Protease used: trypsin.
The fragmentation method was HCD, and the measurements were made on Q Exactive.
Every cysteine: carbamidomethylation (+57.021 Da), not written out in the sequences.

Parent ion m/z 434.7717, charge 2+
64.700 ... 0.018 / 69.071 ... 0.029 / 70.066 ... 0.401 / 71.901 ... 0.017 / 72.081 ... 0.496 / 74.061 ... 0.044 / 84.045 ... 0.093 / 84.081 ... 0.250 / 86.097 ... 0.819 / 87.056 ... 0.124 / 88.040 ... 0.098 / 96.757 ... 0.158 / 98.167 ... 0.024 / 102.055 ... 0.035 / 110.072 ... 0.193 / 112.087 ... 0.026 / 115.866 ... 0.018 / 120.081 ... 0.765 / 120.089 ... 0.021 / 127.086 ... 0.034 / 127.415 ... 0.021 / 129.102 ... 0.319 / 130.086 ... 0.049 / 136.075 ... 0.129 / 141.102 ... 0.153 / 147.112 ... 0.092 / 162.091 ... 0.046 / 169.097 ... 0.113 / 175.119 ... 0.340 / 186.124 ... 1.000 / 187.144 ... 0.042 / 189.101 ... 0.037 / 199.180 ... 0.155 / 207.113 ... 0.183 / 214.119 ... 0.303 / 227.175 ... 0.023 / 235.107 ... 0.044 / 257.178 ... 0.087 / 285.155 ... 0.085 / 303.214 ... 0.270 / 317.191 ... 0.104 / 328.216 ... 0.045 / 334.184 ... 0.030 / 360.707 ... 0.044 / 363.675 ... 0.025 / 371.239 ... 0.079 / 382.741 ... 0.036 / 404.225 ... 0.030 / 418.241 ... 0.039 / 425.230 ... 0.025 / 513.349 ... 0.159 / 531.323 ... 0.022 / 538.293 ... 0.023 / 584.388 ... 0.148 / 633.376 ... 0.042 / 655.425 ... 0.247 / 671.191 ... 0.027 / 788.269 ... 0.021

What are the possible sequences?
NVAAPIKR, probability 0.99

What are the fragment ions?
{"a2": 186.12, "imm L/I": 86.10, "imm V": 72.08, "imm P": 70.07, "y1": 175.12, "b2": 214.12, "y2": 303.21, "imm K-NH3": 84.08, "y6": 655.43, "y4": 513.35, "int. AP-CO": 141.10, "y5": 584.39, "a1": 87.06, "int. AP": 169.10, "y4^2": 257.18, "b3": 285.16, "y6^2": 328.22, "imm R-NH3": 112.09}

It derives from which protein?
ATP-citrate synthase (TRIADDRAFT_22398, B3RQH9, Trichoplax adhaerens), residues 170 to 177.

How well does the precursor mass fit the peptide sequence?
Error -0.2 ppm vs. calculated m/z 434.7718.

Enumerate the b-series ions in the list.
b2 and b3.

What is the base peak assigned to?
At m/z 186.124 the ion is a2, which denotes the first 2 residues (NV), charge 1+, minus CO.